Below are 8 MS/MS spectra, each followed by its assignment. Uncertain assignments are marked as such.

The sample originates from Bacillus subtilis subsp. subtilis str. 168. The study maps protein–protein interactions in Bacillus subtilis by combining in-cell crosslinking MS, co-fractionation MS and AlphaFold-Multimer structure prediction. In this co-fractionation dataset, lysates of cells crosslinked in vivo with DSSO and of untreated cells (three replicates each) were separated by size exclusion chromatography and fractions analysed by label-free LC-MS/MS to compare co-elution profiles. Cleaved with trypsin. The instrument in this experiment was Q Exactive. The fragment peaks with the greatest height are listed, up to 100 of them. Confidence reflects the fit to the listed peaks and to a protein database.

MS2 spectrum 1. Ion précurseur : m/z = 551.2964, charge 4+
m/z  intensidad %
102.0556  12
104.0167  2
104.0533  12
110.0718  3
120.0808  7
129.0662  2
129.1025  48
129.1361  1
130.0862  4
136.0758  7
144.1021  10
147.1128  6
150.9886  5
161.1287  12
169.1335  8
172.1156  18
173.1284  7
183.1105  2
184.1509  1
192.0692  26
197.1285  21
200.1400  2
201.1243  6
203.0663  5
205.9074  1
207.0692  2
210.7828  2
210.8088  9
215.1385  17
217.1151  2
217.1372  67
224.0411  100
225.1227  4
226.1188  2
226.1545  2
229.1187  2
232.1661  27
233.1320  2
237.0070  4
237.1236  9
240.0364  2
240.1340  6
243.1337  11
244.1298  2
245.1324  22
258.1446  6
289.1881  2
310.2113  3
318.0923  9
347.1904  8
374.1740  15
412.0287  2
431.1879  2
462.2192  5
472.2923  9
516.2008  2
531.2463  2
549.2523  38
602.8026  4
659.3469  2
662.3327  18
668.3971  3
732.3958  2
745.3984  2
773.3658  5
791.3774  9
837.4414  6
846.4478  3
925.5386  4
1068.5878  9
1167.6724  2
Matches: unknown

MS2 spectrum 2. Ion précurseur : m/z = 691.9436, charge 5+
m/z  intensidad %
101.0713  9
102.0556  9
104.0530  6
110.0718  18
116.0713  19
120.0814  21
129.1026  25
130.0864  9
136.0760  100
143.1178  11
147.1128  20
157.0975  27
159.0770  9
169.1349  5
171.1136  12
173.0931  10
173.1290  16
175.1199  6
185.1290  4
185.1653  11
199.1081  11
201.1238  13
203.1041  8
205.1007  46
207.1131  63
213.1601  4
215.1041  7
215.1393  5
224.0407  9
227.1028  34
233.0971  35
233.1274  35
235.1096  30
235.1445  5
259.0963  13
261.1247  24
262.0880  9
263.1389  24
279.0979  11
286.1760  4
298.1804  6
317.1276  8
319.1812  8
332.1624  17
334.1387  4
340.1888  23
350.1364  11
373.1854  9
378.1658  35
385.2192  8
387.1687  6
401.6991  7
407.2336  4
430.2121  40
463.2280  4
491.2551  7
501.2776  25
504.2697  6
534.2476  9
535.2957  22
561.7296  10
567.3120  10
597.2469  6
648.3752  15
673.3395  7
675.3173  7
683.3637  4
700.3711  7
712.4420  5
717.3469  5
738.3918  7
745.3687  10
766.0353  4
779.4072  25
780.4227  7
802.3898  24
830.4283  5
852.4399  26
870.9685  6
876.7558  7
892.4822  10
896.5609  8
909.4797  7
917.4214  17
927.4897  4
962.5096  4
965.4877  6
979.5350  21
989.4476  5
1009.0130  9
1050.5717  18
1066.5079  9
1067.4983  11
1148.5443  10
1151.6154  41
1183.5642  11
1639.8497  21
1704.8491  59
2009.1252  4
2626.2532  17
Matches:
#1 AYE(me)LPELPYAYDALEPHIDKETM(ox)TIHHTK, weak, 40%
#2 something else, weak, 60%
Fragment matches: 147.1128 is y1, 385.2192 is y3, 852.4399 is y14 2+, 1009.0130 is y17 2+, 1066.5079 is y18 2+, 1183.5642 is y20 2+, 2626.2532 is y22, 235.1096 is b2, 378.1658 is b3, 491.2551 is b4, 717.3469 is b6, 830.4283 is b7, 927.4897 is b8, 129.1026 is y1-H2O, 130.0864 is y1-NH3, 116.0713 is y2-NH3 2+, 504.2697 is y4-H2O, 1639.8497 is y14-CH4SO, 909.4797 is b8-H2O, 207.1131 is a2, 332.1624 is int PYA, 340.1888 is int LPE, 350.1364 is int AYD, 463.2280 is int PHID, 102.0556 is Imm-E, 104.0530 is Imm-M, 110.0718 is Imm-H, 136.0760 is Imm-Y

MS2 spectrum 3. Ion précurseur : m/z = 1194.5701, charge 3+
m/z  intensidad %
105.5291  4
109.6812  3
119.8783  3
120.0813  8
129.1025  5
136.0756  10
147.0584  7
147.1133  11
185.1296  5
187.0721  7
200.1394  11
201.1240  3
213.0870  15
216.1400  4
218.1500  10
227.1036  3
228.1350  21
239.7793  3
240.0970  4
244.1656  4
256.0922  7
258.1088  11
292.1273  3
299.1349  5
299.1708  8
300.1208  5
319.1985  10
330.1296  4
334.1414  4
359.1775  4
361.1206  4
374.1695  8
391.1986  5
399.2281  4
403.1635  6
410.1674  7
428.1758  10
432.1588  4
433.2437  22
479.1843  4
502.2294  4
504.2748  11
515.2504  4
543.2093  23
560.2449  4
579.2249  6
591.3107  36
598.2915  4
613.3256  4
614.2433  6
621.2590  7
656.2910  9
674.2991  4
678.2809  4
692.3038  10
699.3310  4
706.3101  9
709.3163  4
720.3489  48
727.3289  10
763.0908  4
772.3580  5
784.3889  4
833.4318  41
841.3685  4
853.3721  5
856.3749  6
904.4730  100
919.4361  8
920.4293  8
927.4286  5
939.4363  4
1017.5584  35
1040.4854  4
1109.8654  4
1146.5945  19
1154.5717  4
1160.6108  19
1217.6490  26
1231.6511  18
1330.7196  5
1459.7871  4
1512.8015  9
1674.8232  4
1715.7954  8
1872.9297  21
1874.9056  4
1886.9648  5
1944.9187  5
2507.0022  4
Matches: unknown

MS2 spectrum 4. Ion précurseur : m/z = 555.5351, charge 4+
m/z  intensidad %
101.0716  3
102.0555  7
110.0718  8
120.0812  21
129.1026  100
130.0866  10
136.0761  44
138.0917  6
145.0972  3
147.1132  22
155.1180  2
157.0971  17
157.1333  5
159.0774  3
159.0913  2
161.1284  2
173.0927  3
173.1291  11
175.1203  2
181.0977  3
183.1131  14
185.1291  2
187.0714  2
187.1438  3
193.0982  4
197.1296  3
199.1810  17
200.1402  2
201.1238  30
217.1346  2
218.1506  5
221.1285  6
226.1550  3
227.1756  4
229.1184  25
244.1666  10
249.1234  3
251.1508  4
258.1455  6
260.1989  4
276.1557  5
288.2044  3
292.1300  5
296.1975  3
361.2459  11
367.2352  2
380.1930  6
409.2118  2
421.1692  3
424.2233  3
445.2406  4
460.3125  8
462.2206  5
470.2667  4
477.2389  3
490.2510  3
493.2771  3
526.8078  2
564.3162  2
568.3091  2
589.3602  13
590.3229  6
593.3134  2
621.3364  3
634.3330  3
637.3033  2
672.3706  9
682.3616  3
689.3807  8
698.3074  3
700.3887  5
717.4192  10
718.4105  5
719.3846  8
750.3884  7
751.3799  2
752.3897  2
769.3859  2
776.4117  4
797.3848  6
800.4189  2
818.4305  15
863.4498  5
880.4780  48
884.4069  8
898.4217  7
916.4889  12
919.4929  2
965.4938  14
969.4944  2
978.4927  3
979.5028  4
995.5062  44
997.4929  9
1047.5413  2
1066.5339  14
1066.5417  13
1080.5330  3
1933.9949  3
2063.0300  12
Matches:
#1 GVEE(me)RPDGVTVTFEVKGEEK, very weak, 35%
#2 GVE(me)ERPDGVTVTFEVKGEEK, very weak, 25%
#3 GVEER(me)PDGVTVTFEVKGEEK, very weak, 20%
#4 GVEERPD(me)GVTVTFEVKGEEK, very weak, 10%
The peaks do not settle the modification site.
Source protein: Dihydrolipoyl dehydrogenase (pdhD, P21880)
Fragment matches for the first candidate: 147.1132 is y1, 276.1557 is y2, 462.2206 is y4, 590.3229 is y5, 689.3807 is y6, 818.4305 is y7, 965.4938 is y8, 1066.5417 is y9, 769.3859 is y14 2+, 1933.9949 is y17, 2063.0300 is y18, 157.0971 is b2, 682.3616 is b6, 797.3848 is b7, 477.2389 is b9 2+, 130.0866 is y1-NH3, 800.4189 is y7-H2O, 129.1026 is a2, 258.1455 is a3, 102.0555 is Imm-E, 120.0812 is Imm-F

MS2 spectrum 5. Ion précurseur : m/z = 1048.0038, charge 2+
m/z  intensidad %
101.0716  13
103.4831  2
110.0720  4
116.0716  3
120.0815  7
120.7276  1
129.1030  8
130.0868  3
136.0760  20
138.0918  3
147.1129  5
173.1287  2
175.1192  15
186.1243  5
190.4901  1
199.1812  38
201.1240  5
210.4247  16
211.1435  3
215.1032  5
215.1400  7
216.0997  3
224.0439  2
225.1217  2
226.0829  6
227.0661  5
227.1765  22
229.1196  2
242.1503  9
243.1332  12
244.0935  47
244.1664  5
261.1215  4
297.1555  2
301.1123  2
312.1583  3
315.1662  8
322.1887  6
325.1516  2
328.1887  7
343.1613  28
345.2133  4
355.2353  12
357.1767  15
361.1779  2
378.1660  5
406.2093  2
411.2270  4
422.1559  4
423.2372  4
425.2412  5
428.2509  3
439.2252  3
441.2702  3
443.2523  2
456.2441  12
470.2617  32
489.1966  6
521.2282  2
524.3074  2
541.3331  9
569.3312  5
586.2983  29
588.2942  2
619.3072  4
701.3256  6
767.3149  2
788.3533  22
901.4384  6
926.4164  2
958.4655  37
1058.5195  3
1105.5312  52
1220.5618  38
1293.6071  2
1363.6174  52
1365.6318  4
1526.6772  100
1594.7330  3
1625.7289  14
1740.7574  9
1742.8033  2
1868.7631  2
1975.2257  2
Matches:
#1 LIQDVYE(me)DFGLSDYTFR, strong, 90%
Modified residues: methylation on E7; Source protein: Threonine--tRNA ligase 1 (thrS, P18255)
Fragment matches: 175.1192 is y1, 322.1887 is y2, 423.2372 is y3, 586.2983 is y4, 701.3256 is y5, 788.3533 is y6, 901.4384 is y7, 958.4655 is y8, 1105.5312 is y9, 1220.5618 is y10, 1363.6174 is y11, 1526.6772 is y12, 1625.7289 is y13, 1740.7574 is y14, 227.1765 is b2, 355.2353 is b3, 470.2617 is b4, 569.3312 is b5, 406.2093 is y3-NH3, 926.4164 is y15-NH3 2+, 199.1812 is a2, 541.3331 is a5, 173.1287 is int LS-CO, 201.1240 is int LS, 215.1032 is int DV, 216.0997 is int QD-CO, 242.1503 is int IQ, 244.0935 is int QD, 343.1613 is int QDV, 357.1767 is int IQD, 378.1660 is int DVY, 422.1559 is int YE(me)D, 456.2441 is int IQDV, 521.2282 is int DVYE(me), 101.0716 is Imm-Q, 120.0815 is Imm-F, 136.0760 is Imm-Y

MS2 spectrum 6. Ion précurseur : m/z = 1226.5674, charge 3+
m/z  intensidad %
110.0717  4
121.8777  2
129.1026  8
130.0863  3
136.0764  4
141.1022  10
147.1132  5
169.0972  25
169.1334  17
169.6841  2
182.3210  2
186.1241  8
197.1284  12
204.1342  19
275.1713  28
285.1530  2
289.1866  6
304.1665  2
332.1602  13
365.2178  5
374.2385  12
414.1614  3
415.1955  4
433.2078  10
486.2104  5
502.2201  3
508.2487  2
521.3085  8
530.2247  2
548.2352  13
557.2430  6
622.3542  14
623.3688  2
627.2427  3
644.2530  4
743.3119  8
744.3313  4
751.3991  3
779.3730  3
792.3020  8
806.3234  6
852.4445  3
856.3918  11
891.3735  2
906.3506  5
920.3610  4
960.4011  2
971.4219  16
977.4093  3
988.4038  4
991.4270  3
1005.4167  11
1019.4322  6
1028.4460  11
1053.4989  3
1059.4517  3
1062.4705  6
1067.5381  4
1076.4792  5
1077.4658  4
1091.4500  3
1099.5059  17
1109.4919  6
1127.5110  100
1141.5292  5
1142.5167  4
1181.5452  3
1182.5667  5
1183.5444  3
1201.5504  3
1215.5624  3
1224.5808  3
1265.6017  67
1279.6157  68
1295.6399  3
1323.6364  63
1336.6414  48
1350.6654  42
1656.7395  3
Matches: not identified

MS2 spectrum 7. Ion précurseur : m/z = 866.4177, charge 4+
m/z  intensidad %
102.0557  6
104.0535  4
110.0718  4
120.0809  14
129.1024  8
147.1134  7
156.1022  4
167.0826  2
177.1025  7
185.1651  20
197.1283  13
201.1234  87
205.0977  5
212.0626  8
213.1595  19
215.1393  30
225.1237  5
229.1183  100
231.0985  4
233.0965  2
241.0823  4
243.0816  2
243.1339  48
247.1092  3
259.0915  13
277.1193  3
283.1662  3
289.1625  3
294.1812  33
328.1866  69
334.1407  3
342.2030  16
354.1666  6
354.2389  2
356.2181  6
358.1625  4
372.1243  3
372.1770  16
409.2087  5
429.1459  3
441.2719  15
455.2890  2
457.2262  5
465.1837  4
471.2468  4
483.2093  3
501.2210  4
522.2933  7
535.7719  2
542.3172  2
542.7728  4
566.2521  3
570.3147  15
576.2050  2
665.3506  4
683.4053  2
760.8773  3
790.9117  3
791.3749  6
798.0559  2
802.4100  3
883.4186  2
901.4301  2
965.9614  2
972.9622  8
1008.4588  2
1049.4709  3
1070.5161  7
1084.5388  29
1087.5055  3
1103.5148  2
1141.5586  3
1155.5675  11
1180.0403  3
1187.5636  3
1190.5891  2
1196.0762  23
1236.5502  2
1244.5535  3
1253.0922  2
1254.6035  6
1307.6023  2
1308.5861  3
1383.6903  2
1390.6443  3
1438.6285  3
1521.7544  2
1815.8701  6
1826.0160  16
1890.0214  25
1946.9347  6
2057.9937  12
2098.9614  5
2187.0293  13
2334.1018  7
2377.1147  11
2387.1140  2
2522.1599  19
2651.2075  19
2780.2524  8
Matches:
#1 DIVLELEEMGFEIEASHHEVAPGQHE(me)IDFK, strong, 90%
Modified residues: methylation on E26; Source protein: Glutamine synthetase (glnA, P12425)
Fragment matches: 147.1134 is y1, 294.1812 is y2, 409.2087 is y3, 522.2933 is y4, 665.3506 is y5, 802.4100 is y6, 1084.5388 is y9, 542.7728 is y9 2+, 1155.5675 is y10, 1383.6903 is y12, 760.8773 is y13 2+, 1815.8701 is y16, 972.9622 is y17 2+, 2057.9937 is y18, 2187.0293 is y19, 2334.1018 is y20, 1196.0762 is y21 2+, 2522.1599 is y22, 2651.2075 is y23, 2780.2524 is y24, 1390.6443 is y24 2+, 229.1183 is b2, 328.1866 is b3, 441.2719 is b4, 570.3147 is b5, 683.4053 is b6, 129.1024 is y1-H2O, 457.2262 is y7-NH3 2+, 1187.5636 is y21-NH3 2+, 1253.0922 is y22-NH3 2+, 201.1234 is a2, 542.3172 is a5, 177.1025 is int GF-CO, 185.1651 is int IV-CO, 205.0977 is int GF, 213.1595 is int IV, 215.1393 is int LE-CO, 225.1237 is int LE-H2O, 231.0985 is int EE-CO, 241.0823 is int EE-H2O, 243.1339 is int LE, 259.0915 is int EE, 277.1193 is int FE, 334.1407 is int GFE, 342.2030 is int VLE, 354.1666 is int ELE-H2O, 356.2181 is int LEL, 372.1770 is int ELE, 455.2890 is int IVLE, 465.1837 is int EMGF, 501.2210 is int ELEE, 102.0557 is Imm-E, 104.0535 is Imm-M, 110.0718 is Imm-H, 120.0809 is Imm-F

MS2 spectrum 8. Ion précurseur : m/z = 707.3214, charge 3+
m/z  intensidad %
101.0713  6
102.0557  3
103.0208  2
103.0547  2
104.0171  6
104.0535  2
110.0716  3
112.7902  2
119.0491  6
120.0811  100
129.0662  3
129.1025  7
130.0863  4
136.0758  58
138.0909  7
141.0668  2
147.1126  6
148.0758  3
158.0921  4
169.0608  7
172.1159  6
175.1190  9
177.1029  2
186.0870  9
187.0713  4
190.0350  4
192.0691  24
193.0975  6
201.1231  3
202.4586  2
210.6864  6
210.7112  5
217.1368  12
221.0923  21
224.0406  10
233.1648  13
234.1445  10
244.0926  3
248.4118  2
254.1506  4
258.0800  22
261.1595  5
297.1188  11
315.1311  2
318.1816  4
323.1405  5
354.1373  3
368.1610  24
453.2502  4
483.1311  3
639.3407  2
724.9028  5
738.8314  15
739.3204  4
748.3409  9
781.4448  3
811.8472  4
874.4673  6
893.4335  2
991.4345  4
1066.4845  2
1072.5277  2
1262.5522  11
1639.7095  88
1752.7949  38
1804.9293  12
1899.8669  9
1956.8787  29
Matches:
#1 YGFIYVDRDNEGN(-nh3)GTFNR, very weak, 35%
#2 YGFIYVDRDNEGNGTFN(-nh3)R, very weak, 35%
#3 something else, very weak, 30%
The peaks do not settle the modification site.
Fragment matches for the first candidate: 175.1190 is y1, 748.3409 is y7, 1262.5522 is y11, 738.8314 is y13 2+, 1639.7095 is y14, 1752.7949 is y15, 1899.8669 is y16, 1956.8787 is y17, 221.0923 is b2, 368.1610 is b3, 158.0921 is y1-NH3, 811.8472 is y14-NH3 2+, 193.0975 is a2, 169.0608 is int EG-H2O, 187.0713 is int EG, 233.1648 is int FI-CO, 244.0926 is int NE, 261.1595 is int FI, 318.1816 is int GFI, 102.0557 is Imm-E, 120.0811 is Imm-F, 136.0758 is Imm-Y